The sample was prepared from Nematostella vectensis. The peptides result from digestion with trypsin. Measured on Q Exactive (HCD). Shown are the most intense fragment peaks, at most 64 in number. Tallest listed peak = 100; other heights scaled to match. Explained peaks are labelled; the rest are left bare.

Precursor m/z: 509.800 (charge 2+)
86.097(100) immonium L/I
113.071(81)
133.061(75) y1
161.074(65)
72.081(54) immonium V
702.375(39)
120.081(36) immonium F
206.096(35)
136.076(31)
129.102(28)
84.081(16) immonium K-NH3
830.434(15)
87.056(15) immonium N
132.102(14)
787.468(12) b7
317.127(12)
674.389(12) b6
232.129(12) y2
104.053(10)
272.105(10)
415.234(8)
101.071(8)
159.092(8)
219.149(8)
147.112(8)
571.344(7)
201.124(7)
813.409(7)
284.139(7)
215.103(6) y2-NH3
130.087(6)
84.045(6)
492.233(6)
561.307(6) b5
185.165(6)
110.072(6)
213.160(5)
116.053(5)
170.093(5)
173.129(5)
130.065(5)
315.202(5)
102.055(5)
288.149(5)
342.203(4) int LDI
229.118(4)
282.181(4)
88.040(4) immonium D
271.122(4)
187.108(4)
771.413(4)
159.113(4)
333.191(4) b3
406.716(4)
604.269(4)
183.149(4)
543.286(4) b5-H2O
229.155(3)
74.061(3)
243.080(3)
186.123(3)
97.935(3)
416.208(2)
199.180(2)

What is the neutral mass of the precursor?
In daltons, 1017.585, from (m/z − 1.00728) × 2.

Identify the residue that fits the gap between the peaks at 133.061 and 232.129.
Subtraction gives 99.068, which matches the residue mass of valine (V) (99.068).

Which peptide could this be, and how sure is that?
FGKLDILVN
Conf.: 95%

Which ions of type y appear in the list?
y1 and y2.

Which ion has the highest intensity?
m/z 86.097 is labelled immonium L/I, which refers to the immonium ion of leucine or isoleucine.

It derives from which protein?
Ketoreductase domain-containing protein (NEMVEDRAFT_v1g96329, A7RWS5), residues 76 to 84.

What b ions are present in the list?
b3, b5, b6 and b7.